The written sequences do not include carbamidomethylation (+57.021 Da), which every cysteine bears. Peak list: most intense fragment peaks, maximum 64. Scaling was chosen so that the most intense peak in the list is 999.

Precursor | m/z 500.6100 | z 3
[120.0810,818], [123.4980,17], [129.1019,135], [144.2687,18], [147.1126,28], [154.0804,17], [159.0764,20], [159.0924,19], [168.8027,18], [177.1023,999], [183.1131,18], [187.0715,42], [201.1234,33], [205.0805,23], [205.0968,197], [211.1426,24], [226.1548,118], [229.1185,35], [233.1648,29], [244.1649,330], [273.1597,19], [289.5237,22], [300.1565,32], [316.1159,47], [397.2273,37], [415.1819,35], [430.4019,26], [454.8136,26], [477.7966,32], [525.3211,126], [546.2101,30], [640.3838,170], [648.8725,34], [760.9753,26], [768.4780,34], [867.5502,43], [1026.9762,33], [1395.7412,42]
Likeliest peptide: GFLDAEVKPLWPK (0.90)
Mods: none
Elemental formula: C73H110N16O18
Monoisotopic mass: 1498.8184 Da
Source protein: Ubinuclein-1 (UBN1, Q9NPG3)
Residues: 551-563
Organism: Homo sapiens
Observed mass: 1498.808 Da
Stretches of unproven order: G1-F2, L3-E6, P9-W11
Matched peaks:
ion	m/z
immonium F	120.0810
y1-18	129.1019
y1	147.1126
DA-28 internal	159.0764
immonium W	159.0924
a2	177.1023
DA internal	187.0715
LD-28 internal	201.1234
b2	205.0968
PL internal	211.1426
y2-18	226.1548
LD internal	229.1185
y2	244.1649
LDA internal	300.1565
DAE internal	316.1159
DAEV internal	415.1819
y4-18	525.3211
y5	640.3838
y6	768.4780
y7	867.5502

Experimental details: Sample species: Homo sapiens. Enzymatic digestion was performed using trypsin. Dissociation method: HCD.